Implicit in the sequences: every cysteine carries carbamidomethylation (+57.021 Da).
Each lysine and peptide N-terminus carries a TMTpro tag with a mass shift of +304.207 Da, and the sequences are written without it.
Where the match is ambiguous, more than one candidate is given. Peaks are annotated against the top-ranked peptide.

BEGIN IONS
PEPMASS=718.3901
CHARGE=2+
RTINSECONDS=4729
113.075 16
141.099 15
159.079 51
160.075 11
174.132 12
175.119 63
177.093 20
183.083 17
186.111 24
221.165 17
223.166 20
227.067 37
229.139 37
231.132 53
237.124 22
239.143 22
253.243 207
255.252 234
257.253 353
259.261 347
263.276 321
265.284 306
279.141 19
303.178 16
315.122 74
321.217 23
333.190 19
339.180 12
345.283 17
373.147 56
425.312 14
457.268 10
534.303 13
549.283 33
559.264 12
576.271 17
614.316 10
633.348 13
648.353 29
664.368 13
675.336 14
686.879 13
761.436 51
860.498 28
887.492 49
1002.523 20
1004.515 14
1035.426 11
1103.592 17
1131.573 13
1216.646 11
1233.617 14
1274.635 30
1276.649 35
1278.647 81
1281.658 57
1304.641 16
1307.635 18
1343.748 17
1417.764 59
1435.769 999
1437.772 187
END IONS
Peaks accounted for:
- y1 +R, 175.119
- y3 +SA, 333.190
- y6 +GAD, 576.271
- y7 +V, 675.336
- y9 +VL, 887.492
- y10 +D, 1002.523
- b2 +ED, 549.283
- b3 +V, 648.353
- b4 +L, 761.436
- b5 +V, 860.498
- b8 +GAD, 1103.592
- prec, 1435.769
Candidate: EDVLVGADSAR 85%
Theoretical neutral mass: 1434.7639 Da
Mass error: +1.2 ppm
Share of listed intensity explained: 31%
Bonds covered: 7 of 10
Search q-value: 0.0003
Neutral mass: 1434.766 Da
Order not shown by the fragments: G6-D8, S9-A10

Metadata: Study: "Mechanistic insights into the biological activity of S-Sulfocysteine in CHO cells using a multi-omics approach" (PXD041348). The sample was obtained from Cricetulus griseus. The sample: run type: fraction series; strain: CHO-K1 GS; material: cells; extract: tryptic peptides, high pH reversed-phase fraction; fraction: fraction 1. Protease used: trypsin. Instrument | timsTOF Pro.